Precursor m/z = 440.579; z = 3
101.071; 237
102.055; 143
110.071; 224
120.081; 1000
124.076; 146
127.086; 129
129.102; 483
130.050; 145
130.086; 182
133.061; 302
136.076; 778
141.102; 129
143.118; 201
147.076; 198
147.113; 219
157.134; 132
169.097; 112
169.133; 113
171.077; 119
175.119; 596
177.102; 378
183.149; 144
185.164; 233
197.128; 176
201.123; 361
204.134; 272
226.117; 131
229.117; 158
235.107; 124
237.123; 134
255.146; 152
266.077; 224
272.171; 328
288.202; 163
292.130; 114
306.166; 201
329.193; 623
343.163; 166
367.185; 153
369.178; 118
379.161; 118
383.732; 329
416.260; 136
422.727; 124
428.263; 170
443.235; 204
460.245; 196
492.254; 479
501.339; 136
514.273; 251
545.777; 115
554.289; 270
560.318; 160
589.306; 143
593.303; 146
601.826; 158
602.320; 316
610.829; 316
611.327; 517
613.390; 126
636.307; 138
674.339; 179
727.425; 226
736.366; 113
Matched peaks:
ion	m/z
y1 +R	175.119
y2 +P	272.171
y3 +G	329.193
y4 +Y	492.254
y5 +T	593.303
y9^2	554.289
y10^2 +L	610.829
b6	727.425
y2-NH3	255.146
y9-NH3^2	545.777
y10-H2O^2	601.826
y10-NH3^2	602.320
a2	185.164
int NTY	379.161
immonium F	120.081
immonium Y	136.076
Peptide: VLRPFNTYGPR
Probability: 99%
Competing matches: none in contention
Calculated mass: 1318.7146 Da
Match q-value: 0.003
Termini: one end was not made by the enzyme
Residues the ladder does not order: R3-N6

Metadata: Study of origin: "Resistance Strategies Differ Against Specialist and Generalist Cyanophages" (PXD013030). Sample details: organism: Synechococcus; treatment: cyanophage infection. Digestion protease: trypsin. Instrument used: Q Exactive. Fragmentation used: HCD.